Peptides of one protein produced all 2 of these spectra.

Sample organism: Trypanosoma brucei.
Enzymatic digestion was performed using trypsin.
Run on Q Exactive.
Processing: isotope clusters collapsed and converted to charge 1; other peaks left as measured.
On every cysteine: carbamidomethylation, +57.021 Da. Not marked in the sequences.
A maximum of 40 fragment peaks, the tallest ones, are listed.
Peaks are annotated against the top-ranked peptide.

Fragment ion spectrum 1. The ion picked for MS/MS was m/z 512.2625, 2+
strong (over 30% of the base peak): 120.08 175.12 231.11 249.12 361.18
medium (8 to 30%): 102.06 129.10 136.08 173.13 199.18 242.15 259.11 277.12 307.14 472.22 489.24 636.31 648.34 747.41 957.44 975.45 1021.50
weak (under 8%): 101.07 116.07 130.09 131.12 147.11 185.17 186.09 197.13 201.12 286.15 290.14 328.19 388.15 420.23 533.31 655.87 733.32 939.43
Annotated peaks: 102.06 imm. E | 120.08 imm. F | 129.10 y1-H2O | 130.09 y1-NH3 | 147.11 y1 | 249.12 a2 | 259.11 b2-H2O | 277.12 b2 | 307.14 y2 | 328.19 internal-VDL | 420.23 y3 | 533.31 y4 | 648.34 y5 | 747.41 y6
Candidates:
1) FEVDLLCK: 0.99

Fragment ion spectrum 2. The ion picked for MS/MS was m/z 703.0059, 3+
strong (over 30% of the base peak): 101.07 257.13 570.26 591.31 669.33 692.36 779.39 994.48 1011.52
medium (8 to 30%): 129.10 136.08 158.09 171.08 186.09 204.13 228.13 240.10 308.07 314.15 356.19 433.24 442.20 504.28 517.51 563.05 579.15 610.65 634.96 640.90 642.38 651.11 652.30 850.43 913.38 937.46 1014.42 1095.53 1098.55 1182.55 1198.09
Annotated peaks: 101.07 imm. Q | 129.10 y1-H2O | 158.09 a2 | 186.09 b2 | 204.13 y2 | 228.13 internal-QV | 257.13 internal-QQ | 314.15 b3 | 356.19 internal-QQV | 433.24 y4 | 442.20 b4 | 504.28 y5 | 570.26 b5 | 591.31 y6 | 652.30 b6-NH3 | 669.33 b6 | 692.36 y7 | 779.39 y8 | 850.43 y9 | 937.46 y10 | 994.48 y11 | 1095.53 y12 | 1182.55 y13
Candidates:
1) NAQQQVQQSTGSASTSATQGK: 0.99

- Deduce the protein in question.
  NOT1 (Tb10.70.6450, Q38C90).